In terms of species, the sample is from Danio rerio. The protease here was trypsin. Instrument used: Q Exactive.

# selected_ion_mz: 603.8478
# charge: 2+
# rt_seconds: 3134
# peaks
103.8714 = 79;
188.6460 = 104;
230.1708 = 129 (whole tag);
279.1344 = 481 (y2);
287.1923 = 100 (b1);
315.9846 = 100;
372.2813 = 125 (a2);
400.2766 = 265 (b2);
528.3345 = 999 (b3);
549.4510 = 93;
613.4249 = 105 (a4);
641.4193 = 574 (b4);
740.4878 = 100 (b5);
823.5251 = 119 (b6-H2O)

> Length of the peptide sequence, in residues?
9 residues.

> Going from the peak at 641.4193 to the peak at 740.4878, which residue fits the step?
The spacing comes out at 99.0685. That corresponds to valine (V), residue mass 99.0684.

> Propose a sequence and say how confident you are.
[+229.1629]-GIQIVTSPY [99%]

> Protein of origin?
Complement C3 (c3a.5, A0A8M3ALC4), residues 366 to 374 (other genes whose proteins hold it: 3).

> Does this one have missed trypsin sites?
Zero.